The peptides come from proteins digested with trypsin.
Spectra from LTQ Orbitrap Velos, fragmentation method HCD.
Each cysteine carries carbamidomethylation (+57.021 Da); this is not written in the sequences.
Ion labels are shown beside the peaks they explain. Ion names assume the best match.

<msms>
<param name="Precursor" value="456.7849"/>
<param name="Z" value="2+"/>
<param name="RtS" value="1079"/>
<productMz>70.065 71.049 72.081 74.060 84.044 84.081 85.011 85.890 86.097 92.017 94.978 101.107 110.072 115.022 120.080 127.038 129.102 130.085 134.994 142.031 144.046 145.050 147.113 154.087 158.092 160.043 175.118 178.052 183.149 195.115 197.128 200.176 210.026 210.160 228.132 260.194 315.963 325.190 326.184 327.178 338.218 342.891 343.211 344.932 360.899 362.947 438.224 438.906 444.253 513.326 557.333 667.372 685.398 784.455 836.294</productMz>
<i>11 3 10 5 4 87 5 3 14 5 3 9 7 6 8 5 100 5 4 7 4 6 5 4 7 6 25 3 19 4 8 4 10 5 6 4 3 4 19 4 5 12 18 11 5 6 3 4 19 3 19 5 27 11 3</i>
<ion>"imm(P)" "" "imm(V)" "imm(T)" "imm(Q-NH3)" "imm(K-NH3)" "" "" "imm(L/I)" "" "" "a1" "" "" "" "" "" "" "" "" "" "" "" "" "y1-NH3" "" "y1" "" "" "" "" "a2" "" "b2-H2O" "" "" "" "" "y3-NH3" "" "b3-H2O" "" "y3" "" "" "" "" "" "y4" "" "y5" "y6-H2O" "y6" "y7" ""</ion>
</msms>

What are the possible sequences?
1. KVQLTPAR (99%)

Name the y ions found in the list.
y1, y3, y4, y5, y6 and y7.

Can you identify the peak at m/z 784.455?
Peak m/z 784.455 -> y7: the last 7 residues (VQLTPAR), charge 1+.